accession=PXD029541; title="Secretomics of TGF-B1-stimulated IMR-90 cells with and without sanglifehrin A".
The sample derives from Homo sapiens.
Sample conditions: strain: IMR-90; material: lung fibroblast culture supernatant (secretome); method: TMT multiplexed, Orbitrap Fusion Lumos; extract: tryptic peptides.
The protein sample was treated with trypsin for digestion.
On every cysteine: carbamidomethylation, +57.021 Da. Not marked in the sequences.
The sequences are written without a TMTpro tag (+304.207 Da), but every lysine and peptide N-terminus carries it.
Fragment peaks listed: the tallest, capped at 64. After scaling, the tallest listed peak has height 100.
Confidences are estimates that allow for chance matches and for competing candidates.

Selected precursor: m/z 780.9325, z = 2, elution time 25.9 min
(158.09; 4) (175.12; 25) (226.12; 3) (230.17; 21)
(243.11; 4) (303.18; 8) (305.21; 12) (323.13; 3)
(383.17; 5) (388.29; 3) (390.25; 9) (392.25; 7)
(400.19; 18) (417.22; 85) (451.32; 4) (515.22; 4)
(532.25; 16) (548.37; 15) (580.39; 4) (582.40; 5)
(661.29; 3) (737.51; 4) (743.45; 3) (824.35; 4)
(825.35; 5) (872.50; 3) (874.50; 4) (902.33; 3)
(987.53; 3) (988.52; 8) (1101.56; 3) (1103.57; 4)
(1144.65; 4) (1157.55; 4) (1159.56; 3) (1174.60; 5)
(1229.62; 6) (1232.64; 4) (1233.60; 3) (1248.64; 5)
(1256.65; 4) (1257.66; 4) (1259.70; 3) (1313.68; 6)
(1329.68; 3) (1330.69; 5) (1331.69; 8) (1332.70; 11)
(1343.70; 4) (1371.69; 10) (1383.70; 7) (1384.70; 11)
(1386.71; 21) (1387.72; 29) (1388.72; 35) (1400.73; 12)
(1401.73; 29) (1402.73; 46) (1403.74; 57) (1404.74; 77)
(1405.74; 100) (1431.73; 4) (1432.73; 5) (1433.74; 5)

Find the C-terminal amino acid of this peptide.
Arginine (R)

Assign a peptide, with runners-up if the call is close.
KYEDNQR [99%]

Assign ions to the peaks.
158.09 = y1-NH3, 175.12 = y1, 303.18 = y2, 305.21 = whole tag, 400.19 = y3-NH3, 417.22 = y3, 515.22 = y4-NH3, 532.25 = y4, 661.29 = y5, 737.51 = b1, 824.35 = y6, 1144.65 = b4

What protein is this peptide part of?
Laminin subunit beta-1 (LAMB1, P07942), residues 1746 to 1752.

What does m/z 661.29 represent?
The ion observed at m/z 661.29 is y5. It represents the last 5 residues (EDNQR), charge 1+.